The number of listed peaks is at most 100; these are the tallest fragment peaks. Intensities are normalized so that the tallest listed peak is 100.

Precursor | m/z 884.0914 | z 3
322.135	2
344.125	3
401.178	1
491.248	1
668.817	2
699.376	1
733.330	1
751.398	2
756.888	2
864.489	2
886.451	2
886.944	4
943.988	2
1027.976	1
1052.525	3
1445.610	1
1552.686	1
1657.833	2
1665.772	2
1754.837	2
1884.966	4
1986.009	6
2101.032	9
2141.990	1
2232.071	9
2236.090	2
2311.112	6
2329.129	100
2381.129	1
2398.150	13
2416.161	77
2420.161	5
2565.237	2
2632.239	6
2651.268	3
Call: SFSPMDTLNFDRPFMIFITDQK
Probability: 99%
Molecular formula: C121H180N28O35S2
Bonds covered: 11 of 21
Source protein: Thyroxine-binding globulin (LOC113049294, A0A6P6K887)
Position in protein: 371-392
Precursor neutral mass: 2649.252 Da
Fragment annotation: 2329.13 y19+, 2416.16 y20+, 2398.15 y20-H2O+, 2101.03 y17+, 2232.07 y18+, 1986.01 y16+, 2311.11 y19-H2O+, 1884.97 y15+, 344.13 int(PMD), 322.14 b3+, 1754.84 y14-NH3+, 751.40 y6+, 1657.83 y13+, 886.45 y14++, 864.49 y7+, 401.18 b4-H2O+, 491.25 y4+, 2141.99 b18-H2O+

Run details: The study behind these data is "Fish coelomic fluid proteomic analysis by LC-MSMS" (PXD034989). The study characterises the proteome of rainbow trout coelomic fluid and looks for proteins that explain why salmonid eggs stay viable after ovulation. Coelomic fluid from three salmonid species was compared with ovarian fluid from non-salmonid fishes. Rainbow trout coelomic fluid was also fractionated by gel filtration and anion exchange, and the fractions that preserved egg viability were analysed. Proteolysis: trypsin. Acquired on timsTOF Pro.